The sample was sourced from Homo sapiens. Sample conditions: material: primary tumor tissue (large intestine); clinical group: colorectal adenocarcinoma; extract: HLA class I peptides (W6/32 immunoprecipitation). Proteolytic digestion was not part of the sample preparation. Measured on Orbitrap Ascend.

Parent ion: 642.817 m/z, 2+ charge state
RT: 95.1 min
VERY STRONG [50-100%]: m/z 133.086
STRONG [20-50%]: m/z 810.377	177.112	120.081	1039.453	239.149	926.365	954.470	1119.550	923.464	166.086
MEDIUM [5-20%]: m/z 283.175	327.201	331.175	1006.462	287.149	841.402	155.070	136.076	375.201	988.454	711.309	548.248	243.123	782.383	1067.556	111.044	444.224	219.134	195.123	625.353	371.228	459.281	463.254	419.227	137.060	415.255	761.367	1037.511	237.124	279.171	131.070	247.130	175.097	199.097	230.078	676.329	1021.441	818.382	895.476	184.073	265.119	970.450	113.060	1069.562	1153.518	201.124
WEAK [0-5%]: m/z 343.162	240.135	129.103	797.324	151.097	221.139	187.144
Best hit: KEWPGYGSTLF
Match probability: 0.99
Competing matches: n/a
Molecular formula: C62H85N13O17; Theoretical neutral mass: 1283.6186 Da; Intensity explained: 20%; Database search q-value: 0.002; Protein: Unconventional myosin-X (MYO10, Q9HD67); Location: 1948-1958; Protein's organism: Homo sapiens; Precursor neutral mass: 1283.619 Da; Stretches of unproven order: K1-W3, P4-Y6, S8-T9
Matched peaks: 166.086 = y1 +F, 279.171 = y2 +L, 841.402 = y8, 444.224 = b3 +KEW, 761.367 = b6 +PGY, 818.382 = b7 +G, 1006.462 = b9 +ST, 1119.550 = b10 +L, 240.135 = b2-H2O, 988.454 = b9-H2O, 120.081 = imm F, 136.076 = imm Y